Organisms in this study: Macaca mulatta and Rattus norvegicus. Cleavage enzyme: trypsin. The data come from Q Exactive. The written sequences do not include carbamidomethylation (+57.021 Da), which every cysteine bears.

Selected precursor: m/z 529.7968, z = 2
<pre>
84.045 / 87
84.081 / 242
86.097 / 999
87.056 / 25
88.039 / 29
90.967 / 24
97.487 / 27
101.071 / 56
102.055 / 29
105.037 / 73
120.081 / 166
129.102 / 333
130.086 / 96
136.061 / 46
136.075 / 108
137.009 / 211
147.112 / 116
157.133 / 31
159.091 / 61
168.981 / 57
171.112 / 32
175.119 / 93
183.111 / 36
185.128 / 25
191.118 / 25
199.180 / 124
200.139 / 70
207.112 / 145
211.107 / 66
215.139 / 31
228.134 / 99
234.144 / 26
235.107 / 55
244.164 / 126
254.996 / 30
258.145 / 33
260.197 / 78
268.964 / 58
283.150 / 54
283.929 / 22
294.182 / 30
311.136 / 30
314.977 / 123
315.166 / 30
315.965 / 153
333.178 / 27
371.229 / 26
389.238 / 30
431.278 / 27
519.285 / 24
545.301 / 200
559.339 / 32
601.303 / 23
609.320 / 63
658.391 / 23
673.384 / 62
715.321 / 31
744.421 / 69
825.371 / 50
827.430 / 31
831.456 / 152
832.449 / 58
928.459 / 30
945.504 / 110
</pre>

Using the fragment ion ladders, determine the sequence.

The precursor ion (m/z 529.7968, charge 2+) has a neutral mass of 1057.579 Da.

The y ladder begins at 19.018 (water plus a proton) and is read from the C-terminus:
y1 147.112: +128.094 = K
y2 260.197: +113.085 = L/I
y3 389.238: +129.041 = E
y5 559.339: +170.101 = a mass that would fit A + V, or G + L/I
y6 673.384: +114.045 = N
y7 744.421: +71.037 = A
y8 831.456: +87.035 = S
y9 945.504: +114.048 = N
Spacing between the final y ion and MH+: 113.08 = L/I

b series, N-terminal residue first, counted from a proton (1.007):
b2 228.134: +227.127 = a mass that would fit A + R, or L/I + N, or Q + V
b3 315.166: +87.032 = S

These steps get as far as LNSAN[170.101 Da]ELK, leaving the gaps open. Each L may be isoleucine.

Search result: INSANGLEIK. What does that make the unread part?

GL weighs 170.106, for the gap of 170.101.
Its calculated mass is 1057.577 Da, and the precursor gives 1057.579.

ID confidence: 99%
Annotation: imm E-18 84.045; imm K-17 84.081; imm L/I 86.097; imm N 87.056; imm E 102.055; y1-18 129.102; y1-17 130.086; y1 147.112; a2 200.139; b2-17 211.107; b2 228.134; y2 260.197; b3 315.166; y3-18 371.229; y3 389.238; y5 559.339; y6 673.384; y7 744.421; y8 831.456; y9-17 928.459; y9 945.504